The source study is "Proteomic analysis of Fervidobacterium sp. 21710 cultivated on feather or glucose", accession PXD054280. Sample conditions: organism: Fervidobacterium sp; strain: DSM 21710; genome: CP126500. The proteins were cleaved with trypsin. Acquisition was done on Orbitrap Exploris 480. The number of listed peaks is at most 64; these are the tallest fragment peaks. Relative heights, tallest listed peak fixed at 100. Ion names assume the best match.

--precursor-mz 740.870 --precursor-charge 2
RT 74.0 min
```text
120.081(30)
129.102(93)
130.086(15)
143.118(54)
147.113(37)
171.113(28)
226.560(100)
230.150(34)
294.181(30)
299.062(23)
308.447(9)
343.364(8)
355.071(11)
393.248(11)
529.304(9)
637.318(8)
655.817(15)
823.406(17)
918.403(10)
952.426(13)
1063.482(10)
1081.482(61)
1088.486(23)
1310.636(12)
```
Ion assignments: 129.102 y1-18 | 1081.482 y8 | 143.118 a2 | 147.113 y1 | 230.150 int(TK) | 294.181 y2 | 120.081 imm F | 171.113 b2 | 1088.486 b9 | 823.406 y6 | 130.086 y1-17 | 655.817 y10^2+ | 1310.636 y10 | 393.248 y3 | 1063.482 y8-18 | 529.304 b5 | 637.318 y5
Peptide candidates:
1. GITKEEWEDVFK (near certain)
Molecular formula: C68H101N15O22
Monoisotopic mass: 1479.7246 Da
Explained intensity: 74%